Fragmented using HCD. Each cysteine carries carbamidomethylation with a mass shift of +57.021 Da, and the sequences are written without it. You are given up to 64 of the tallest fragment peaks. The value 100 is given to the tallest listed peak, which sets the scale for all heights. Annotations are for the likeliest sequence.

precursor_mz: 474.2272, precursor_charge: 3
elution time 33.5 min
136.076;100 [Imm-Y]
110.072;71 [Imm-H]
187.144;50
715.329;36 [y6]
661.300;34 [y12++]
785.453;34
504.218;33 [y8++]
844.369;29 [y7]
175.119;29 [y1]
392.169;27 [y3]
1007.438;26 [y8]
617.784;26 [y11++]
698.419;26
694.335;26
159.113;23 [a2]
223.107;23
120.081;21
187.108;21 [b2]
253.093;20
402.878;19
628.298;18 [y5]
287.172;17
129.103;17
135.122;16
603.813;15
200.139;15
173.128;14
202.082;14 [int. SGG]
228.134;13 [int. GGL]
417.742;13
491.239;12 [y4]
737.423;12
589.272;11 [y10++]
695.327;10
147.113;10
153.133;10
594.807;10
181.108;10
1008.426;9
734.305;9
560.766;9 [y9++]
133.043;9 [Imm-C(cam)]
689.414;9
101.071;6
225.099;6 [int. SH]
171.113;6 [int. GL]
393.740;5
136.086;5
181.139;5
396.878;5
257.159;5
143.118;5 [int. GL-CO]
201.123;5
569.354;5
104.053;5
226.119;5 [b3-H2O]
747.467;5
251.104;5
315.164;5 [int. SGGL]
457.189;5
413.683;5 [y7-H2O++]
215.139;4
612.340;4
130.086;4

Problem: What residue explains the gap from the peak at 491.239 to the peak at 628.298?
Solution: Gap 137.059: histidine (H), residue mass 137.059.

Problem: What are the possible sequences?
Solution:
- VSGGLYESHVGCR | 0.99

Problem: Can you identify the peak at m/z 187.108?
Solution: The peak at m/z 187.108 is assigned to b2, which represents the first 2 residues (VS), charge 1+.

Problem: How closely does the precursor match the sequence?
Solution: The mass error is +2.3 ppm, as the calculated m/z is 474.2261.

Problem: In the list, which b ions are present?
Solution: b2.